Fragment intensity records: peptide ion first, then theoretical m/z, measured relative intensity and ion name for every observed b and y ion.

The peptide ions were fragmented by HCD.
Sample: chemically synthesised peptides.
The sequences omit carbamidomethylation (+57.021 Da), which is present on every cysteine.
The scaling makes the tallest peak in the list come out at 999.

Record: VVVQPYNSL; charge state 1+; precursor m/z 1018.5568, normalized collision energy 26
[
{199.144, 63} = b2
{298.213, 41} = b3
{333.177, 37} = y3
{426.271, 63} = b4
{496.240, 16} = y4
{523.324, 17} = b5
{593.293, 999} = y5
{721.352, 127} = y6
{800.430, 59} = b7
{820.420, 39} = y7
{887.462, 58} = b8
{919.488, 4} = y8
]

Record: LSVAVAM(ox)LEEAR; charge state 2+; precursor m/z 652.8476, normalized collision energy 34
[
{175.119, 205} = y1
{201.123, 666} = b2
{246.156, 405} = y2
{300.192, 457} = b3
{371.229, 568} = b4
{375.199, 266} = y3
{382.684, 73} = y6^2
{418.203, 134} = y7^2
{467.737, 72} = y8^2
{470.297, 50} = b5
{503.255, 39} = y9^2
{504.241, 280} = y4
{541.334, 12} = b6
{552.790, 18} = y10^2
{617.325, 350} = y5
{688.370, 7} = b7
{764.361, 320} = y6
{835.398, 999} = y7
{934.466, 486} = y8
{1005.503, 485} = y9
{1104.572, 88} = y10
{1191.604, 78} = y11
]

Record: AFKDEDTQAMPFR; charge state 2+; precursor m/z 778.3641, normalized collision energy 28
[
{175.119, 116} = y1
{219.113, 51} = b2
{419.240, 714} = y3
{462.235, 176} = b4
{550.281, 172} = y4
{591.277, 99} = b5
{621.318, 203} = y5
{669.311, 999} = y11^2
{706.304, 127} = b6
{742.846, 199} = y12^2
{749.376, 115} = y6
{850.424, 301} = y7
{935.411, 44} = b8
{965.451, 304} = y8
{1006.448, 51} = b9
{1094.494, 280} = y9
{1137.488, 221} = b10
{1209.521, 850} = y10
{1337.615, 194} = y11
]

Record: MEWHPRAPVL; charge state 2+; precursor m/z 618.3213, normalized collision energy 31
[
{261.090, 99} = b2
{395.240, 201} = y7^2
{488.280, 93} = y8^2
{552.774, 60} = b9^2
{584.229, 87} = b4
{652.414, 999} = y6
{789.473, 253} = y7
{975.552, 92} = y8
{1104.595, 62} = y9
]

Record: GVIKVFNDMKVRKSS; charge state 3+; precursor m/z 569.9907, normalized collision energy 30
[
{106.050, 84} = y1
{157.097, 145} = b2
{193.082, 41} = y2
{270.181, 75} = b3
{352.724, 108} = y6^2
{398.276, 24} = b4
{418.245, 787} = y7^2
{437.245, 22} = b8^2
{475.758, 45} = y8^2
{477.278, 79} = y4
{497.345, 99} = b5
{532.779, 55} = y9^2
{576.346, 267} = y5
{606.314, 429} = y10^2
{644.413, 40} = b6
{655.848, 948} = y11^2
{704.441, 230} = y6
{719.895, 999} = y12^2
{758.445, 54} = b13^2
{758.456, 54} = b7
{776.437, 533} = y13^2
{835.482, 72} = y7
{873.483, 264} = b8
{1004.523, 26} = b9
{1064.552, 35} = y9
{1211.620, 32} = y10
]

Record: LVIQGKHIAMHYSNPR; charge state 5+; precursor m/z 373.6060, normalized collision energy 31
[
{136.589, 83} = y2^2
{175.119, 314} = y1
{213.160, 168} = b2
{272.172, 455} = y2
{386.215, 163} = y3
{387.188, 358} = y6^2
{409.201, 38} = y10^3
{452.708, 94} = y7^2
{470.907, 37} = y12^3
{473.247, 734} = y4
{488.227, 128} = y8^2
{544.769, 118} = y9^2
{613.298, 184} = y10^2
{636.310, 999} = y5
{705.857, 78} = y12^2
{773.369, 342} = y6
{904.409, 127} = y7
{975.447, 297} = y8
{1088.531, 78} = y9
]